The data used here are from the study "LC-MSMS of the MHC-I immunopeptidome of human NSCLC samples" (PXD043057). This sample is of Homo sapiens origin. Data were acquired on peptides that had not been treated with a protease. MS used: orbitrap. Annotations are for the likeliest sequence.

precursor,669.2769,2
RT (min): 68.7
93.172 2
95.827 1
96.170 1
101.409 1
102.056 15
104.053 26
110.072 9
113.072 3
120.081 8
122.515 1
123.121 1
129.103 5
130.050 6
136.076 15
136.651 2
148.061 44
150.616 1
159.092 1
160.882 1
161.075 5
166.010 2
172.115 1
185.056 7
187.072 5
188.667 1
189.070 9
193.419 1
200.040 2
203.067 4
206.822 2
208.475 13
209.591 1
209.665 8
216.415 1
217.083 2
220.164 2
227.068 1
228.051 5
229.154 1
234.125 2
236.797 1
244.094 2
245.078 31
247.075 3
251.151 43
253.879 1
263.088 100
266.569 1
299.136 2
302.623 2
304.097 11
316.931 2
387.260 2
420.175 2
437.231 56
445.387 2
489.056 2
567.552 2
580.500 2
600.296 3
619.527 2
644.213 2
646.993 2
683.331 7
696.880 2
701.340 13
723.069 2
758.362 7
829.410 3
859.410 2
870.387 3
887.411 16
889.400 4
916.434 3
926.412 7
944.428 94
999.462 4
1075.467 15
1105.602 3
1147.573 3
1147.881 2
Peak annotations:
y1: 148.061
y2: 263.088
b2: 251.151
b3: 437.231
b4: 600.296
b5: 701.340
b6: 758.362
b7: 887.411
b8: 944.428
b9: 1075.467
y1-H2O: 130.050
y2-H2O: 245.078
b5-H2O: 683.331
b8-H2O: 926.412
a7: 859.410
a8: 916.434
int GM-CO: 161.075
int GE: 187.072
int GM: 189.070
int GEG: 244.094
int MD: 247.075
int GMD: 304.097
immonium E: 102.056
immonium M: 104.053
immonium H: 110.072
immonium Y: 136.076
immonium W: 159.092
Putative peptide: LHWYTGEGMDE, near certain
Modifications: none
Formula: C59H80N14O20S
Explained intensity: 80%
Cleavages seen: 9 of 10
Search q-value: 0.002
Neutral mass: 1336.539 Da
Order not fixed by the main ion series: L1-H2